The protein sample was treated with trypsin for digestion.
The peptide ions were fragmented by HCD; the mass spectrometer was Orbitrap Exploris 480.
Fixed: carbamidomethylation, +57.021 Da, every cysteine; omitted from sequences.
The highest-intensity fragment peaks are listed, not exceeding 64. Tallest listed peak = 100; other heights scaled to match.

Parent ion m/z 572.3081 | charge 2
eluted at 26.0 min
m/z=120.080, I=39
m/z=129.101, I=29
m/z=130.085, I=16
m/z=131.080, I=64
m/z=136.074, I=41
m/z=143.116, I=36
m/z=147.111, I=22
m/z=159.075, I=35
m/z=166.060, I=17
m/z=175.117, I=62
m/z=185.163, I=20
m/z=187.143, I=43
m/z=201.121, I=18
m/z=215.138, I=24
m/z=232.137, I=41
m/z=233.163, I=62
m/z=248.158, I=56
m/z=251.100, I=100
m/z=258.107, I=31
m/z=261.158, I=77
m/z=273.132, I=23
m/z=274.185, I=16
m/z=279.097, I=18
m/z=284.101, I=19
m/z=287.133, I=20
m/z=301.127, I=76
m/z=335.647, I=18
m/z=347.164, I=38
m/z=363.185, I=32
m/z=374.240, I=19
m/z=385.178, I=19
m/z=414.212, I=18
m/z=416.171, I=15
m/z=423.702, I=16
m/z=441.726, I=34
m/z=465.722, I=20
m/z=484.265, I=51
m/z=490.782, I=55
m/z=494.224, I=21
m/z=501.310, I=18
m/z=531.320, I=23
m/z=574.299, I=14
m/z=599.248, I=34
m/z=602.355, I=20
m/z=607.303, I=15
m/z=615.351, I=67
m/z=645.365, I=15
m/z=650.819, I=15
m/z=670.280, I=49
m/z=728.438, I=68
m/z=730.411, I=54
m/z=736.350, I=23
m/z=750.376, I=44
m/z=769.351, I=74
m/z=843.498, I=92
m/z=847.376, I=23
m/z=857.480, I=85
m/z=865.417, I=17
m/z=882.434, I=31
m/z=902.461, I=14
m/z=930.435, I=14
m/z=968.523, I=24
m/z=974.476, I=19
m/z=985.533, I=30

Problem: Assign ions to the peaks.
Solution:
y1 +R: 175.117
y2 +V: 274.185
y4 +NL: 501.310
y5 +N: 615.351
y6 +I: 728.438
y7 +E: 857.480
y8 +Q: 985.533
b2 +SA: 159.075
b3 +Q: 287.133
b4 +E: 416.171
y8-H2O^2+: 484.265
a2: 131.080

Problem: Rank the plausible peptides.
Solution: SAQEINNLVR (confidence 0.99)
Likely also present: FLIVAHDDGR [z=2] - y2 232.137, b2 261.158, y3 347.164, b3 374.240, y5 599.248, y6 670.280, y7 769.351, y8 882.434